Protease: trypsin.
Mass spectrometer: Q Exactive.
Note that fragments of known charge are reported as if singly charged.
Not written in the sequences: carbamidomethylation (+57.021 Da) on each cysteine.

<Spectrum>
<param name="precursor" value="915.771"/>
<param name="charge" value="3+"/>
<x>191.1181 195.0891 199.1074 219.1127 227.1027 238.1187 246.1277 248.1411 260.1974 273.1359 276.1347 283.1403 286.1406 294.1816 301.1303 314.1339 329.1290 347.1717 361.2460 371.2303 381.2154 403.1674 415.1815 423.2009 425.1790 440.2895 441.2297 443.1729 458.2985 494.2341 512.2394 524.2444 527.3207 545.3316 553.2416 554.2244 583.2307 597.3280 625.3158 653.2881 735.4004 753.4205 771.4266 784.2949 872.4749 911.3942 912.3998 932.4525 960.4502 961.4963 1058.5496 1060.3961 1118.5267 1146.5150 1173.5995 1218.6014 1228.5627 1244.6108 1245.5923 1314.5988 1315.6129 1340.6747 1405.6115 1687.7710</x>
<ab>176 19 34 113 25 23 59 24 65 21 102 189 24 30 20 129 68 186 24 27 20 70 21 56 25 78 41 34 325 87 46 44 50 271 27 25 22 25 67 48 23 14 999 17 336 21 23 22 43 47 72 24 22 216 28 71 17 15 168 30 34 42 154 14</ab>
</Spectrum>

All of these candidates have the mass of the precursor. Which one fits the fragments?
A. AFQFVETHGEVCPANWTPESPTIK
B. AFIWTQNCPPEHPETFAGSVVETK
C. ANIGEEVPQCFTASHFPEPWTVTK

AFQFVETHGEVCPANWTPESPTIK, option A. Looking at matched b and y ions, we get 16 for A, 2 for B and 0 for C.

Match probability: 99%
Peaks accounted for: 260.1974 (y2); 361.2460 (y3); 458.2985 (y4); 545.3316 (y5); 771.4266 (y7); 872.4749 (y8); 1058.5496 (y9); 1340.6747 (y12); 219.1127 (b2); 347.1717 (b3); 494.2341 (b4); 960.4502 (b8); 1146.5150 (b10); 1245.5923 (b11); 1405.6115 (b12); 1687.7710 (b15); 440.2895 (y4-H2O); 527.3207 (y5-H2O); 753.4205 (y7-H2O); 1228.5627 (b11-NH3); 191.1181 (a2); 1118.5267 (a10); 195.0891 (int(HG)); 199.1074 (int(TP)); 227.1027 (int(PE)); 248.1411 (int(FQ-CO)); 273.1359 (int(NW-CO)); 276.1347 (int(FQ)); 283.1403 (int(PAN)); 286.1406 (int(GEV)); 301.1303 (int(NW)); 314.1339 (int(PES)); 329.1290 (int(CPA)); 415.1815 (int(TPES)); 423.2009 (int(FQF)); 425.1790 (int(ETHG)); 443.1729 (int(CPAN)); 512.2394 (int(PESPT)); 625.3158 (int(PESPTI))